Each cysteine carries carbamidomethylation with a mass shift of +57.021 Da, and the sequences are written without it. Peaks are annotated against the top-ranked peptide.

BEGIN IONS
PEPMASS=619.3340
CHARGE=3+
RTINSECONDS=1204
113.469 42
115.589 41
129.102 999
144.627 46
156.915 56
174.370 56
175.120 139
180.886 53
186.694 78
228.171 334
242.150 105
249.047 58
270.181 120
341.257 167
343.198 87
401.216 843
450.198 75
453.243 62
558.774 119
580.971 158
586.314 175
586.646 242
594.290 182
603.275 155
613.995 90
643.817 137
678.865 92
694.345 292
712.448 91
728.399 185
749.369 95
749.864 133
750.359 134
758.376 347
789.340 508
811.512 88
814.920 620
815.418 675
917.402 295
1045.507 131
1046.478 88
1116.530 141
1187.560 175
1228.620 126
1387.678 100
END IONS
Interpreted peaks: 401.216: y3; 815.418: y15^2+ iso1; 814.920: y15^2+; 789.340: y7; 758.376: y14^2+; 228.171: b2; 917.402: y8; 694.345: y13^2+; 586.646: y16^3+ iso1; 728.399: b14^2+; 594.290: y11^2+; 586.314: y16^3+; 1187.560: y11; 341.257: b3; 603.275: y5; 1116.530: y10; 175.120: y1; 643.817: y12^2+; 750.359: y14-NH3^2+ iso1; 749.864: y14-NH3^2+; 1045.507: y9; 558.774: y10^2+; 242.150: internal-IQ; 1387.678: y13; 749.369: y14-H2O^2+; 811.512: b8; 343.198: internal-IQT; 450.198: y8-H2O^2+
ID: VKIQTVAAKQGESDPER
Reliability: near certain
Other candidates: -
Modifications: none
Elemental formula: C78H134N24O28
Error: +0.1 ppm
Intensity explained: 75%
Bonds covered: 13 of 16
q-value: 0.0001
Order not shown by the fragments: G11-E12, S13-D14, P15-E16

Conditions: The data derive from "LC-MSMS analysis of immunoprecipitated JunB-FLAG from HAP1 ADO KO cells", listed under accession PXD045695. The biological source of the sample is Homo sapiens. The proteins had been digested by trypsin. Spectra were recorded on Orbitrap Eclipse using HCD fragmentation.